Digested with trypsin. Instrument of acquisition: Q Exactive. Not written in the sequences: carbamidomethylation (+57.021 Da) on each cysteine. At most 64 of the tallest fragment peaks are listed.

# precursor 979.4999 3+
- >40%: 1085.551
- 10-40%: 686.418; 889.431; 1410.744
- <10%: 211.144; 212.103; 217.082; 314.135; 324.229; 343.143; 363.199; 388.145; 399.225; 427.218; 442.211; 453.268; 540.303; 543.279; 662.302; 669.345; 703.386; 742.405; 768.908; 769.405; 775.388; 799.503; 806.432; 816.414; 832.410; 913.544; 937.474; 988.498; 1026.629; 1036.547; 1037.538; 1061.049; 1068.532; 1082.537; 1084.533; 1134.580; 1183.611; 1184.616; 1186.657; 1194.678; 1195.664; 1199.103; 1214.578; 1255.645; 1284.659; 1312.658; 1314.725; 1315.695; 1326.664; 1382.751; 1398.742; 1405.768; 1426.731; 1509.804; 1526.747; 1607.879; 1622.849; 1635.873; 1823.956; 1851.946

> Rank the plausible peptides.
TDPILEFPRPLMPNMVPVGGINCNVR - 0.99

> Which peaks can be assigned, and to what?
1085.551: y10, 889.431: y8, 1410.744: b12, 543.279: y10++, 212.103: internal PN, 211.144: internal PI, 343.143: internal MPN, 1851.946: b16, 669.345: b6, 1199.103: y21++, 324.229: internal PIL, 832.410: y7, 1255.645: y22++, 314.135: b3, 540.303: b5, 427.218: b4, 988.498: y9, 816.414: b7, 1061.049: y19++, 1184.616: y11, 1823.956: a16, 442.211: internal PNMV, 1382.751: a12, 1134.580: y20++, 1068.532: y10-NH3, 453.268: internal PILE, 662.302: y5, 217.082: b2, 775.388: y6, 1526.747: y14, 399.225: a4
Apparently also in the isolation window: VSGWGNTM[Oxidation]SSVSGDQLQCLNIPILSTR (3+, m/z 979.48): 363.199: y3, 686.418: y6, 799.503: y7, 913.544: y8, 1026.629: y9, 1186.657: y10, 1314.725: y11